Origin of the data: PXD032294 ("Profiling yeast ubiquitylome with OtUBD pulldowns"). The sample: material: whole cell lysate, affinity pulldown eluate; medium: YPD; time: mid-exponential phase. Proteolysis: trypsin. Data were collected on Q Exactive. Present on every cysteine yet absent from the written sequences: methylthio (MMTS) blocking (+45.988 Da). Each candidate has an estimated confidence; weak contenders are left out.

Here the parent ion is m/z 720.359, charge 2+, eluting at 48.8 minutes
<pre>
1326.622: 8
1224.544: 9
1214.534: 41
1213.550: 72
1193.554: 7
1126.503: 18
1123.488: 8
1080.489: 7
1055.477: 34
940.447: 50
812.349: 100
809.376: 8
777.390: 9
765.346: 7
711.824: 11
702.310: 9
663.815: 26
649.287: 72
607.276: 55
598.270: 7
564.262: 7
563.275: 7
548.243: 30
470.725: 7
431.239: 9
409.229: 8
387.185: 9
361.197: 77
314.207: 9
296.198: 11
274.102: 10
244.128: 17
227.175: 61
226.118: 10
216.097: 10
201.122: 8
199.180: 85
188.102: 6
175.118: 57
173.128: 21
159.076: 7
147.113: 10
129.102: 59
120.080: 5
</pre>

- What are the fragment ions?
  175.118 y1 +R
548.243 y5
649.287 y6 +T
812.349 y7 +Y
940.447 y8 +K
470.725 y8++
1055.477 y9 +D
1126.503 y10 +A
1213.550 y11 +S
607.276 y11++
1326.622 y12 +L
663.815 y12++
227.175 b2 +IL
314.207 b3 +S
598.270 y11-H2O++
296.198 b3-H2O
199.180 a2
159.076 int. SA
173.128 int. LS-CO
201.122 int. LS
244.128 int. DK
274.102 int. SAD
387.185 int. LSAD

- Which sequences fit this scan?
  ILSADKYTGNSDR (prob. 99%)

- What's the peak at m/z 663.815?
  You are looking at y12++ at m/z 663.815, which corresponds to the last 12 residues (LSADKYTGNSDR), charge 2+.

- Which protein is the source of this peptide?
  Ubiquitin fusion degradation protein 4 (UFD4, P33202), residues 483 to 495.

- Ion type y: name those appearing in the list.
  y1, y5, y6, y7, y8, y9, y10, y11 and y12.

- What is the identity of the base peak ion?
  Peak m/z 812.349 -> y7: the last 7 residues (YTGNSDR), charge 1+.